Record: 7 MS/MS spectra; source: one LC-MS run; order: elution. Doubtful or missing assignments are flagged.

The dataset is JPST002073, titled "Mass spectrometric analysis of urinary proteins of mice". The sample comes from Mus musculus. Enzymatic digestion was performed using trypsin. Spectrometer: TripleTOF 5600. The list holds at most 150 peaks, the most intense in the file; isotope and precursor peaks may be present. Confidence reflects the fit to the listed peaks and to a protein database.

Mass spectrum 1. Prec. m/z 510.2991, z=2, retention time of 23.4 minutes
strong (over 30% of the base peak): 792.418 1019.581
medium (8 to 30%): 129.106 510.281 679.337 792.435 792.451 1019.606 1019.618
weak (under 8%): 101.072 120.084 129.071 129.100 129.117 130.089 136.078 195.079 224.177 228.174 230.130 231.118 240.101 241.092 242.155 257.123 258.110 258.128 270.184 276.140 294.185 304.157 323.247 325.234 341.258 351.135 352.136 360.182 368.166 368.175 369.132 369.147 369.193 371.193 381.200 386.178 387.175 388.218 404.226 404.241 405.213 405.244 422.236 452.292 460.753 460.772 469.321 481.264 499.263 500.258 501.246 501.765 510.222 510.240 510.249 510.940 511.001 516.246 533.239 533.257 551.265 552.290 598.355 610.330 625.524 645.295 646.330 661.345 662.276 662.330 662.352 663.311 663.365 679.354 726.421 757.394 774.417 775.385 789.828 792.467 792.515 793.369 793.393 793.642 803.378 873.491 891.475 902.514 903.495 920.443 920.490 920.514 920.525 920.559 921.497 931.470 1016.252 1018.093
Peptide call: VKIQEQFK [almost certain]
Intensity explained: 27% | Cleavages seen: 7 of 7 | Neutral mass: 1018.584 Da | Stretches of unproven order: none
Peaks accounted for: 101.072 [immonium Q], 120.084 [immonium F], 130.089 [y1-NH3], 228.174 [b2], 276.140 [y4++], 294.185 [y2], 323.247 [b3-H2O], 341.258 [b3], 371.193 [int IQE], 405.213 [y3-NH3], 422.236 [y3], 452.292 [b4-NH3], 460.772 [y7++], 469.321 [b4], 533.239 [int QEQF], 598.355 [b5], 661.345 [y5-H2O], 662.330 [y5-NH3], 662.352 [y5-H2O M+1], 679.337 [y5], 726.421 [b6], 774.417 [y6-H2O], 775.385 [y6-NH3], 792.418 [y6], 873.491 [b7], 902.514 [y7-H2O], 903.495 [y7-NH3], 920.525 [y7]

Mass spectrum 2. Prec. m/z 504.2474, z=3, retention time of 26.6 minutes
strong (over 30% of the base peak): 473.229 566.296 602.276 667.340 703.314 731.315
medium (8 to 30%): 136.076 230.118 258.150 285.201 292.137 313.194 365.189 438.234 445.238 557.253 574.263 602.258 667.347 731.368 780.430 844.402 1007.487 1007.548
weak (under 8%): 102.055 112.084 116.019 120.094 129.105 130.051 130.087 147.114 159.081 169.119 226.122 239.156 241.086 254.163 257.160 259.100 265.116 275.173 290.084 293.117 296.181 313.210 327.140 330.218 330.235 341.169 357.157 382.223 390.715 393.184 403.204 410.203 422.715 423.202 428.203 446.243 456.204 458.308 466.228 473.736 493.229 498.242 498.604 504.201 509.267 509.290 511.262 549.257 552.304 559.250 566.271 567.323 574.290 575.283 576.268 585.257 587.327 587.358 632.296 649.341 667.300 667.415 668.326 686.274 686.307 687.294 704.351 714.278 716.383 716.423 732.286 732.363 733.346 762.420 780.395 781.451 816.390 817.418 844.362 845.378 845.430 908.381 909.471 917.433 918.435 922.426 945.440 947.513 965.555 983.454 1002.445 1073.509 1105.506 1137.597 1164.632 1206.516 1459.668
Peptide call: RGVC(cam)EEITGAYQK [almost certain]
Intensity explained: 52% | Cleavages seen: 10 of 12 | Protein's organism: Mus musculus | Neutral mass: 1509.720 Da | Stretches of unproven order: R1-V3
Peaks accounted for: 102.055 [immonium E], 130.087 [y1-NH3], 136.076 [immonium Y], 147.114 [y1], 257.160 [y2-H2O], 258.150 [y2-NH3], 275.173 [y2], 285.201 [a3], 290.084 [int C(cam)E], 313.194 [b3], 357.157 [b6-H2O++], 390.715 [y7++], 438.234 [y3], 445.238 [a4], 446.243 [a4 M+1], 456.204 [b4-NH3], 473.229 [b4], 493.229 [b9-NH3++], 498.242 [precursor-H2O+++], 509.267 [y4], 549.257 [y5-NH3], 566.296 [y5], 585.257 [b5-NH3], 602.276 [b5], 649.341 [y6-H2O], 667.340 [y6], 714.278 [b6-NH3], 731.315 [b6], 762.420 [y7-H2O], 780.430 [y7], 844.402 [b7], 909.471 [y8], 945.440 [b8], 1073.509 [b10]

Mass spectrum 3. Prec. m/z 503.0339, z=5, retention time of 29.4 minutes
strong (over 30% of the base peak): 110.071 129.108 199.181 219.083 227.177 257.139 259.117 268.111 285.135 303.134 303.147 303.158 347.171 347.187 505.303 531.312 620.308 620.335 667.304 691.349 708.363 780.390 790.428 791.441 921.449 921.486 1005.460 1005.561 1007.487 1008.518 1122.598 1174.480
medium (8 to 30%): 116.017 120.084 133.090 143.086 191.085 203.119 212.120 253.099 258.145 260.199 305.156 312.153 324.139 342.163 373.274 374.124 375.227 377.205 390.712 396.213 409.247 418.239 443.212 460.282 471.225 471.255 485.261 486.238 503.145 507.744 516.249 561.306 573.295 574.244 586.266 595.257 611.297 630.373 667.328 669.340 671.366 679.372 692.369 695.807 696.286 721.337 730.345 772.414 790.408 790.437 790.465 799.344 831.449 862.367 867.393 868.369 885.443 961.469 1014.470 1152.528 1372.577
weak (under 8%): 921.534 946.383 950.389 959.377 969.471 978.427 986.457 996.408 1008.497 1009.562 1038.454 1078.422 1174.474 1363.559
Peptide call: FHTVRDEEC(cam)SELSMVADKTEK [almost certain]
Intensity explained: 29% | Cleavages seen: 13 of 20 | Neutral mass: 2510.133 Da | Stretches of unproven order: F1-H2, T3-V4, R5-E7, S10-E11, T19-K21
Peaks accounted for: 110.071 [immonium H], 120.084 [immonium F], 257.139 [a2], 258.145 [y2-H2O], 285.135 [b2], 374.124 [int DEE], 377.205 [y3], 443.212 [b7++], 485.261 [b4], 505.303 [y4], 507.744 [b8++], 561.306 [y10++], 620.335 [y5], 669.340 [y12++], 691.349 [y6], 772.414 [y7-H2O], 790.428 [y7], 885.443 [b7], 921.486 [y8], 1005.460 [y17-NH3++], 1008.518 [y9], 1014.470 [b8], 1174.480 [b9], 1372.577 [b11-H2O]

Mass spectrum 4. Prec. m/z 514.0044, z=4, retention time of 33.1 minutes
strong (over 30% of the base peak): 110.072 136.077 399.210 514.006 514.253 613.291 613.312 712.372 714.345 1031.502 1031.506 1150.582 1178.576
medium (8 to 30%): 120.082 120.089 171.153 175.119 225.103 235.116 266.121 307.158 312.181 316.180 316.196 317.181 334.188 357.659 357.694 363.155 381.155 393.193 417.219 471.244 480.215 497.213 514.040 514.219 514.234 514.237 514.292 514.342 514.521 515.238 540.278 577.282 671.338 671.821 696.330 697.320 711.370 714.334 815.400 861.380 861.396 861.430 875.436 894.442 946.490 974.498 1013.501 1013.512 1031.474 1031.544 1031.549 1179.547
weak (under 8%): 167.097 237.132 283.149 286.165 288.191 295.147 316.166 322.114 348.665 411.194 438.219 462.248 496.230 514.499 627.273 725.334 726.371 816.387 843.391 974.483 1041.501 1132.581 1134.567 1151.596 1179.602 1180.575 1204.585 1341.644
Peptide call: HPVHQDFLGFYVVDSHR [almost certain]
Intensity explained: 48% | Cleavages seen: 13 of 16 | Protein's organism: Mus musculus | Neutral mass: 2051.988 Da | Stretches of unproven order: H1-P2, Q5-D6, V13-D14
Peaks accounted for: 110.072 [immonium H], 120.082 [immonium F], 136.077 [immonium Y], 175.119 [y1], 235.116 [b2], 237.132 [int VH], 295.147 [y2-NH3], 307.158 [y5++], 312.181 [y2], 316.180 [b3-H2O], 334.188 [b3], 348.665 [b6-H2O++], 399.210 [y3], 438.219 [y7++], 462.248 [int PVHQ], 471.244 [b4], 496.230 [y4-H2O], 497.213 [y4-NH3], 514.006 [precursor++++], 540.278 [y9++], 613.312 [y5], 696.330 [b6-H2O], 712.372 [y6], 714.334 [b6], 843.391 [b7-H2O], 861.396 [b7], 875.436 [y7], 946.490 [a8], 974.483 [b8], 1013.501 [b9-H2O], 1031.506 [b9], 1150.582 [a10], 1178.576 [b10], 1341.644 [b11]

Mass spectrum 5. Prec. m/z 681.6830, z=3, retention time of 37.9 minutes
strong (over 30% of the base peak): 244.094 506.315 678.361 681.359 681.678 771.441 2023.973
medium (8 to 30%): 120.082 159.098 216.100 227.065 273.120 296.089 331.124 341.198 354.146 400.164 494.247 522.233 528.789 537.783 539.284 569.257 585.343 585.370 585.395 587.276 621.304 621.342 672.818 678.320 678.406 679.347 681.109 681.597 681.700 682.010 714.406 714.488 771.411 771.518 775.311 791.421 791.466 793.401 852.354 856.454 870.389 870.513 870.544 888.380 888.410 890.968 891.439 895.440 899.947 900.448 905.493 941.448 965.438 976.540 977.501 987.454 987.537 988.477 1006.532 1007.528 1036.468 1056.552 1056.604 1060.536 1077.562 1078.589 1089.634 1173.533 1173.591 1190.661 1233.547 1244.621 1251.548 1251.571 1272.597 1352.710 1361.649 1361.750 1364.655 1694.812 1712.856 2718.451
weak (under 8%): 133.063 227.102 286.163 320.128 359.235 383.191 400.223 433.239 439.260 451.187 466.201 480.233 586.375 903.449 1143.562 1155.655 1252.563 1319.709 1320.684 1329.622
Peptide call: EGDKGC(cam)GALVWVGEPVTLR [highly likely]
Intensity explained: 26% | Cleavages seen: 7 of 18 | Neutral mass: 2042.027 Da | Stretches of unproven order: E1-A8, P15-R19
Peaks accounted for: 383.191 [int VGEP], 528.789 [y9++], 585.370 [y5], 586.375 [y5 M+1], 587.276 [b11++], 681.678 [precursor+++], 682.010 [precursor+++ M+1], 714.406 [y6], 771.441 [y7], 775.311 [b8], 870.389 [b9-H2O], 870.513 [y8], 888.380 [b9], 987.454 [b10], 1056.604 [y9], 1155.655 [y10], 1173.533 [b11], 1272.597 [b12], 1329.622 [b13]

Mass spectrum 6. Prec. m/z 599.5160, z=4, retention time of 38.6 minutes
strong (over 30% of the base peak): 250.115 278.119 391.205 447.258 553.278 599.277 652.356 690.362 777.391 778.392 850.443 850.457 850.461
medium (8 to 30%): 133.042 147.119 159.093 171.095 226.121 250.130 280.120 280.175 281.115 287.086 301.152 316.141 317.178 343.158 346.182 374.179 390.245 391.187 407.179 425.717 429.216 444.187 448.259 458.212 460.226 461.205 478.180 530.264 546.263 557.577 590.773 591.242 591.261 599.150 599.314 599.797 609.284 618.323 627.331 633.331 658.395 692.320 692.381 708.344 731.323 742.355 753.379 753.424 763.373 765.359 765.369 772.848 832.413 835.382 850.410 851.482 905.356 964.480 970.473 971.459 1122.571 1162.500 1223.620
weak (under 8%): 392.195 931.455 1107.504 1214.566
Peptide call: NYLSMVGSC(cam)C(cam)TSANPTVC(cam)FVK [almost certain]
Intensity explained: 30% | Cleavages seen: 11 of 20 | Protein's organism: Mus musculus | Neutral mass: 2394.035 Da | Stretches of unproven order: N1-Y2, S4-V6, S8-C9, S12-A13, P15-T16, C18-K21
Peaks accounted for: 133.042 [immonium C(cam)], 250.115 [a2], 278.119 [b2], 374.179 [b3-NH3], 391.205 [b3], 407.179 [int VC(cam)F], 460.226 [b4-H2O], 461.205 [b4-NH3], 553.278 [y4], 591.261 [b5-H2O], 652.356 [y5], 692.320 [y12++], 708.344 [b6], 765.359 [b7], 835.382 [b8-NH3], 850.443 [y7], 964.480 [y8], 1122.571 [y10], 1223.620 [y11]

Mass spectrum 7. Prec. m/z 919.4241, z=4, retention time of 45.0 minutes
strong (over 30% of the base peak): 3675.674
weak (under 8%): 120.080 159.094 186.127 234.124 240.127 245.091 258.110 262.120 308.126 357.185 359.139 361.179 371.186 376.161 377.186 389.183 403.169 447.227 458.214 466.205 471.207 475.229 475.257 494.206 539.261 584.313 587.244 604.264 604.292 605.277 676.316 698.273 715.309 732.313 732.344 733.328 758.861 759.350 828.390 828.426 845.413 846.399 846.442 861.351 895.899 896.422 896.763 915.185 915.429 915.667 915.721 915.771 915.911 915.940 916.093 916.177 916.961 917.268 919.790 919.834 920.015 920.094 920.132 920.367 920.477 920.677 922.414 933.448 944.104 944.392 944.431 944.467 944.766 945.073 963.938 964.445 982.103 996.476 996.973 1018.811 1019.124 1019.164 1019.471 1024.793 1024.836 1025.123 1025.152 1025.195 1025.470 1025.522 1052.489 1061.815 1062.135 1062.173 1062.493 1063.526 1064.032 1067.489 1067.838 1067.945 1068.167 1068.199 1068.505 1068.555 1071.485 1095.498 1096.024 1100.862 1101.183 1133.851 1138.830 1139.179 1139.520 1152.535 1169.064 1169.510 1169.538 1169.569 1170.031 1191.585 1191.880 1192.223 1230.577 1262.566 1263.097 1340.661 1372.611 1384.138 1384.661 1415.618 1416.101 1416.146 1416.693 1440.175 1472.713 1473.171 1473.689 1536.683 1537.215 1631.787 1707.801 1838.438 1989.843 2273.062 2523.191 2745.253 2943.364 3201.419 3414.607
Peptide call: NFNVEQISGYWFSIAEASDEREKIEEHGSM(ox)R [about even]
Neutral mass: 3673.667 Da
Peaks accounted for: 120.080 [immonium F], 159.094 [immonium W], 234.124 [a2], 245.091 [b2-NH3], 262.120 [b2], 359.139 [b3-NH3], 376.161 [b3], 466.205 [y4], 475.229 [b4], 587.244 [b5-NH3], 604.264 [b5], 715.309 [b6-NH3], 732.313 [y6], 732.344 [b6], 758.861 [y12++], 828.390 [b7-NH3], 845.413 [b7], 861.351 [y7], 915.185 [precursor-NH3++++], 915.429 [b8-NH3], 944.104 [y24+++], 944.431 [y24+++ M+1], 944.766 [y24+++ M+2], 1024.793 [b26+++], 1025.123 [b26+++ M+1], 1067.489 [y27+++], 1095.498 [y19++], 1152.535 [b10], 1415.618 [y24++], 1536.683 [b26++], 2273.062 [y20-CH4SO], 2523.191 [y21], 2943.364 [b25]